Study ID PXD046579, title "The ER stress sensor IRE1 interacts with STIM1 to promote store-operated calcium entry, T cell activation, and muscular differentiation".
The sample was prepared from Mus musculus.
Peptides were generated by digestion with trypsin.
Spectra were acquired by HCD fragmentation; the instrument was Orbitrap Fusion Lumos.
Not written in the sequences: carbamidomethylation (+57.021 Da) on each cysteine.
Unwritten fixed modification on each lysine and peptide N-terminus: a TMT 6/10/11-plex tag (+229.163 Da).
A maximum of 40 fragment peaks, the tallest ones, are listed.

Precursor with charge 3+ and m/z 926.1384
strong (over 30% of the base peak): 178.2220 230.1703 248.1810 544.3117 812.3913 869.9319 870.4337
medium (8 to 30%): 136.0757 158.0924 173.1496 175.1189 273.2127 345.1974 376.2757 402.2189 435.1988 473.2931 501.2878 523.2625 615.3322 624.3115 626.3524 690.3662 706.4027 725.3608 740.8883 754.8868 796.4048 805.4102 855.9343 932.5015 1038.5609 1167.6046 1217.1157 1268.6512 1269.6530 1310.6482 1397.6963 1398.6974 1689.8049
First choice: DGVNKDYEETELISTTANYR (confidence 99%)
Error: -1.3 ppm
Bonds covered: 14 of 19
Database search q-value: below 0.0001
From protein: Protein Red (Ik, Q9Z1M8)
Taxon: Mus musculus
Precursor neutral mass: 2775.393 Da
Order taken from the database: K5-D6, Y7-E8, A17-Y19
Ion assignments: {"136.0757": "imm Y", "158.0924": "y_1-NH3+", "175.1189": "y_1+", "230.1703": "tag ion", "345.1974": "b_1+", "402.2189": "b_2+", "435.1988": "y_3-NH3+", "473.2931": "a_3+", "501.2878": "b_3+", "523.2625": "y_4+", "544.3117": "b_6++", "615.3322": "b_4+", "624.3115": "y_5+", "690.3662": "b_8++", "725.3608": "y_6+", "754.8868": "b_9++", "796.4048": "b_10-H2O++", "805.4102": "b_10++", "812.3913": "y_7+", "869.9319": "b_11++", "870.4337": "b_11++ M+1", "1038.5609": "y_9+", "1167.6046": "y_10+", "1268.6512": "y_11+", "1269.6530": "y_11+ M+1", "1397.6963": "y_12+", "1398.6974": "y_12+ M+1", "1689.8049": "y_14+"}